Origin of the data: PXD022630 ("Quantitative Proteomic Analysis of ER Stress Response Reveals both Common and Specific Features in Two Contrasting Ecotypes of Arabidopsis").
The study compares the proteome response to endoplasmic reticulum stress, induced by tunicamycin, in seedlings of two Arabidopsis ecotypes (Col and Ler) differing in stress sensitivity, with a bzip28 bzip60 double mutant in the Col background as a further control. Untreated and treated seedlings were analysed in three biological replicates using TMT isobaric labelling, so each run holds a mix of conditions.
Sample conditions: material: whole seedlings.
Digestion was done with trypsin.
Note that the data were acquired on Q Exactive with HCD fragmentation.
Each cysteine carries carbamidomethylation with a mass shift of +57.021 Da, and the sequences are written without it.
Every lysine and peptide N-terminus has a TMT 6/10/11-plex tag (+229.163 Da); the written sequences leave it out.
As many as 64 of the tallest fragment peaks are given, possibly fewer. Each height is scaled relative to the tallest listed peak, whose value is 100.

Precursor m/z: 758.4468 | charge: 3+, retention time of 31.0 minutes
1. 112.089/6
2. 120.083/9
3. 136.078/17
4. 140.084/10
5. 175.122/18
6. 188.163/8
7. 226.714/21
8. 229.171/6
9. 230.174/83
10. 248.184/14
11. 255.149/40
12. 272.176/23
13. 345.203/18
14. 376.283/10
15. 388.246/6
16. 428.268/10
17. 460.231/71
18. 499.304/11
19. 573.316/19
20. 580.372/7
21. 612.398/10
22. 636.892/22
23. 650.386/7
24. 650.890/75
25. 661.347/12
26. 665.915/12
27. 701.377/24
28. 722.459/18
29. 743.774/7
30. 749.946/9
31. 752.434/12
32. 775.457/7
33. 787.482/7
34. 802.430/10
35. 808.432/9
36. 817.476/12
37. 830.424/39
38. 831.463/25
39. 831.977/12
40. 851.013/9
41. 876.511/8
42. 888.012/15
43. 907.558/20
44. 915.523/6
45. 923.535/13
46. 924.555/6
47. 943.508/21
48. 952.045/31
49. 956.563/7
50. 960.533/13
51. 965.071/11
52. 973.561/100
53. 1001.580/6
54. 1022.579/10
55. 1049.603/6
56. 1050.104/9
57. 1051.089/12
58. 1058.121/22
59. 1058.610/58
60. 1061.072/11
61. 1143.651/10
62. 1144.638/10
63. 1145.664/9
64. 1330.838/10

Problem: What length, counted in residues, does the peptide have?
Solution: The peptide is 16 residues long.

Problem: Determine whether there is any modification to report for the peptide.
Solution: No, none to report.

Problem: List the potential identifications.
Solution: DDIQELKPTYLAGVPR
How sure: 0.99

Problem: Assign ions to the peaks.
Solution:
Imm-R-NH3	112.089
Imm-Y	136.078
y1	175.122
whole tag	230.174
y2-NH3	255.149
y2	272.176
b1	345.203
y4	428.268
b2	460.231
y5	499.304
b3	573.316
y6	612.398
b7++	650.890
y10++	665.915
b4	701.377
y11++	722.459
b9++	749.946
y7	775.457
a5	802.430
b5	830.424
y13++	851.013
y8	876.511
b11++	888.012
y14++	907.558
a6	915.523
b12++	923.535
b6	943.508
b13++	952.045
y15-NH3++	956.563
y15++	965.071
y9	973.561
b14++	1001.580
b15++	1050.104

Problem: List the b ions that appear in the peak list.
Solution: b1, b2, b3, b4, b5, b6, b7, b9, b11, b12, b13, b14 and b15.

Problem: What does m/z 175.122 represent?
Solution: The ion observed at m/z 175.122 is y1. It represents the last residue (R), charge 1+.